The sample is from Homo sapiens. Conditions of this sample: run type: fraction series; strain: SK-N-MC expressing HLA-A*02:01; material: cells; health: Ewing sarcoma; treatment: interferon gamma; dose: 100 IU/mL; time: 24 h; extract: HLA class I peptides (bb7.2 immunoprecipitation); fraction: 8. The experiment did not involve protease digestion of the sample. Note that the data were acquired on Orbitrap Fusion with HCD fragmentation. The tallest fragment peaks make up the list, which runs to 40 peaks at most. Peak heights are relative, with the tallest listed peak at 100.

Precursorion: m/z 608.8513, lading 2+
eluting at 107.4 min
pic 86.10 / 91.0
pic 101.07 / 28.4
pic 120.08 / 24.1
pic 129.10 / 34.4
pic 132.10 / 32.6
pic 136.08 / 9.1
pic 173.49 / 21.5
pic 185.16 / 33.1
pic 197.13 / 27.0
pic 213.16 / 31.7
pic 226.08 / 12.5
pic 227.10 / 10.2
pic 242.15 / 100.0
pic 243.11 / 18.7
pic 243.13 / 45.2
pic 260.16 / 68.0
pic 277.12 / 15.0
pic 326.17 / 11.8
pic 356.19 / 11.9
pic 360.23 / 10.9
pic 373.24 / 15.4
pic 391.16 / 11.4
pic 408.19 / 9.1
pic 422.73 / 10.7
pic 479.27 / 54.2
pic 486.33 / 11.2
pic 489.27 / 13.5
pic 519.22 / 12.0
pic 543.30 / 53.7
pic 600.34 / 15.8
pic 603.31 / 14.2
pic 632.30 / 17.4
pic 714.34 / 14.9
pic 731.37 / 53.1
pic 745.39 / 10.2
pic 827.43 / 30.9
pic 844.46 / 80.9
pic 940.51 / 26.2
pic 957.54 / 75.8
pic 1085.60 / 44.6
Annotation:
y1 +I	132.10
y2 +Q	260.16
y3 +L	373.24
y4 +L	486.33
b2 +VL	213.16
b3 +F	360.23
b4 +E	489.27
b5 +N	603.31
b6 +Q	731.37
b7 +L	844.46
b8 +L	957.54
b9 +Q	1085.60
y2-H2O	242.15
y2-NH3	243.13
b6-NH3	714.34
b7-NH3	827.43
b8-NH3	940.51
a2	185.16
prec-NH3 2+	600.34
internal NQ	243.11
internal FE	277.12
internal NQL	356.19
internal FEN	391.16
internal FENQ	519.22
Imm-L/I	86.10
Imm-Q	101.07
Imm-F	120.08
Peptide: VLFENQLLQI
Estimated confidence: high
Could also be: nothing close
Elemental formula: C57H93N13O16 | Mass error: +1.4 ppm | Share of listed intensity explained: 77% | Bonds covered: 8 of 9 | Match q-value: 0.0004 | Precursor neutral mass: 1215.688 Da